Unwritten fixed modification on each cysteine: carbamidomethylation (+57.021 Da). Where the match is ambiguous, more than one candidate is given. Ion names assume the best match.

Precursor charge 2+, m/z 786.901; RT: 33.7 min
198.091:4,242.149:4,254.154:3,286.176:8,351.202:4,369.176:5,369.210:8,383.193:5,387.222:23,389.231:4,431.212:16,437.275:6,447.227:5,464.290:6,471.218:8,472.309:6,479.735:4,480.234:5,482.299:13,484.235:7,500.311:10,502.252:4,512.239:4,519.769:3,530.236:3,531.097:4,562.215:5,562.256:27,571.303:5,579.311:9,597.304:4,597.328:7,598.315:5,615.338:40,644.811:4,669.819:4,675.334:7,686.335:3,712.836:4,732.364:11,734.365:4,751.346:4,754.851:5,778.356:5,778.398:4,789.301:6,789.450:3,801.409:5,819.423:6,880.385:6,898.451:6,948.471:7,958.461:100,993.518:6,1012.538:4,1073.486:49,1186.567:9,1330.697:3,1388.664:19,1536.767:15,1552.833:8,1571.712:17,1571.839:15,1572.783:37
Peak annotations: y4 at 447.227 | y5 at 562.256 | y6 at 675.334 | y7 at 732.364 | y8(2+) at 431.212 | y9 at 958.461 | y9(2+) at 479.735 | y10 at 1073.486 | y11 at 1186.567 | y13 at 1388.664 | b3 at 286.176 | b4 at 387.222 | b5 at 500.311 | b6 at 615.338 | b9 at 898.451 | y9-NH3(2+) at 471.218 | y13-NH3(2+) at 686.335 | b4-H2O at 369.210 | b5-H2O at 482.299 | b6-H2O at 597.328 | b10-H2O at 993.518 | prec at 1572.783
Peptide: ALTTLDPEGLN(deam)GTNR (98%)
Mods: deamidation on N11 | Formula: C65H109N19O26 | Monoisotopic mass: 1571.7791 Da | Explained intensity: 64% | Protein's organism: Caulobacter vibrioides | Order not fixed by the main ion series: A1-L2, G12-R15

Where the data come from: Taxonomy: Caulobacter vibrioides NA1000. Recorded for this sample: strain: NA1000; medium: PYE. The digestion used trypsin. These spectra were measured on timsTOF Pro.